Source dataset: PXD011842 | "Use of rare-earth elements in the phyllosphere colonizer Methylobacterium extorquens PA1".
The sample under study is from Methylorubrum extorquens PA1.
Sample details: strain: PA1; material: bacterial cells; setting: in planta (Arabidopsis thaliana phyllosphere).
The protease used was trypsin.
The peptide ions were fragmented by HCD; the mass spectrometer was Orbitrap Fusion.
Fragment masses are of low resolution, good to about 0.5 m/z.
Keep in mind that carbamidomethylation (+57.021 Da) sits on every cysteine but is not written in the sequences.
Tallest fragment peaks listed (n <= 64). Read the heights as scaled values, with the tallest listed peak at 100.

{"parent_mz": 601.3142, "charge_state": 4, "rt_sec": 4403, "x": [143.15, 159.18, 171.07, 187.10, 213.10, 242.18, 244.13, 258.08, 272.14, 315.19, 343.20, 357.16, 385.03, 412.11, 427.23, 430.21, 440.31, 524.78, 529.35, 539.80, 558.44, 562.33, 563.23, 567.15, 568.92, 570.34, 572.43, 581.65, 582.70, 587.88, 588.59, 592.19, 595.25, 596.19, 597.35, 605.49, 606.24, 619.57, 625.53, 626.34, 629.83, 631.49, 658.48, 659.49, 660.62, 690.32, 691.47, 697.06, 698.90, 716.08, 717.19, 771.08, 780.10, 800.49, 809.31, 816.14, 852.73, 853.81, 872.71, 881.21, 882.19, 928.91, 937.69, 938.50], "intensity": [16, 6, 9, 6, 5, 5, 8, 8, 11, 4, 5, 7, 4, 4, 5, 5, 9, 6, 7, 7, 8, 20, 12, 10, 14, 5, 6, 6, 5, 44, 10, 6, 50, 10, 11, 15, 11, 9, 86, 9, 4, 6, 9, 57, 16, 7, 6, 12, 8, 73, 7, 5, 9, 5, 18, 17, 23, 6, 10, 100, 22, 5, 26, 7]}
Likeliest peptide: SGLGDVIGSWIGHGPNREIAPNR
Estimated confidence: 99%
Mods: none; Formula: C104H164N34O32; Calculated mass: 2401.2251 Da; Precursor mass error: +1.1 ppm; Intensity explained: 58%; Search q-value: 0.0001; Residues the ladder does not order: S1-L3, G8-S9, G12-H13, G14-E18, I19-R23
Identified fragments:
y5 570.34
y10++ 562.33
y12++ 659.49
y13++ 716.08
y14++ 809.31
y16++ 881.21
y16+++ 587.88
y17++ 937.69
y17+++ 625.53
y18+++ 658.48
y19+++ 697.06
b3 258.08
b4 315.19
b5 430.21
b6 529.35
y2-NH3 272.14
b5-H2O 412.11
y4-NH3 or y12+++ 440.31
y15+++ or b17+++ 568.92
y15++ or b17++ 852.73
immonium W 159.18